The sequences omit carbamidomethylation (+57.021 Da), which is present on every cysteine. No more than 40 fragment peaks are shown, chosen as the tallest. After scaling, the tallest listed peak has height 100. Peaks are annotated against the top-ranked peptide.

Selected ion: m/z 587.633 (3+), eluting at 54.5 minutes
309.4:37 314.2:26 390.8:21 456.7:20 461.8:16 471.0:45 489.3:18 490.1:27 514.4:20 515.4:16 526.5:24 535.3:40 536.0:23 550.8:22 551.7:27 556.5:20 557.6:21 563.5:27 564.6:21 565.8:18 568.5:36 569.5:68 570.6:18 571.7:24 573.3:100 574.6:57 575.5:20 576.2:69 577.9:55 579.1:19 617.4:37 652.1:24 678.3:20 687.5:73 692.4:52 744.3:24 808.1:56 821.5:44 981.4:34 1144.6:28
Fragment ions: y(6) 692.4 | y(7) 821.5 | y(8) 981.4 | y(9) 1144.6 | y(9) 2+ 573.3 | b(4) 489.3 | b(5) 617.4 | b(5) 2+ 309.4 | b(6) 2+ 390.8 | b(7) 2+ 471.0 | b(7) 3+ 314.2 | b(8) 2+ 535.3 | b(11) 3+ 456.7 | b(7)-H2O 2+ 461.8 | b(8)-H2O 2+ 526.5
Match: HTHIQYCELNAIQK(+6)
Probability correct: 90%
Molecular formula: C70[13C]6H119N23O23S | Cleavages seen: 6 of 13 | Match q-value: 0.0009 | From protein: ATP-dependent helicase FUN30 (FUN30, P31380) | Position in protein: 814-827 | Measured neutral mass: 1759.877 Da

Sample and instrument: Organism of origin: Saccharomyces cerevisiae. Sample conditions: run type: fraction series; material: mother cells; time: one synchronized cell cycle from virgin G1 cells; fraction: 14. Proteolysis was carried out with trypsin. Instrument | LTQ Orbitrap. MS2 resolution: low (0.5 m/z tolerance).